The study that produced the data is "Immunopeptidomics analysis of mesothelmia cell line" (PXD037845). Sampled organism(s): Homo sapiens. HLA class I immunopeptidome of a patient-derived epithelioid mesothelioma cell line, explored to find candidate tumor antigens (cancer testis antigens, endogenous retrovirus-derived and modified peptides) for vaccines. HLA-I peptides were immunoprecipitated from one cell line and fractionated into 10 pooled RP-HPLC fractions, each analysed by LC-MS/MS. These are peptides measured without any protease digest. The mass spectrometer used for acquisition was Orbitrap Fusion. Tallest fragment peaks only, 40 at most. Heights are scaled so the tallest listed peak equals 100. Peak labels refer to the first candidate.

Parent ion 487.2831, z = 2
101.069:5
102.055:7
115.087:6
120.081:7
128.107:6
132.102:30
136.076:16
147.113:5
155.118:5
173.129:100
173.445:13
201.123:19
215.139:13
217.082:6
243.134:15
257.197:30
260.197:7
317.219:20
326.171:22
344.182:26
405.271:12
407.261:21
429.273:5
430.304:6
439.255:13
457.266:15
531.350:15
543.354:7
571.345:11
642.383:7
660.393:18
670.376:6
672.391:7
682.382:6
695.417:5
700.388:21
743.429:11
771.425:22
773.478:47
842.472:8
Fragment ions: 132.102 -> y1 +I | 317.219 -> y3 +KG | 430.304 -> y4 +L | 660.393 -> y6 +TE | 243.134 -> b2 +LE | 642.383 -> y6-H2O | 215.139 -> a2 | 102.055 -> imm(E)
Best candidate: LEATELKGI - 90%; TVEELKAAL - 10%
Molecular formula: C43H76N10O15
Calculated monoisotopic mass: 972.5492 Da
Mass error: +2.6 ppm
Bonds covered: 5 of 8
Residues the ladder does not order: L1-E2, T4-E5, K7-G8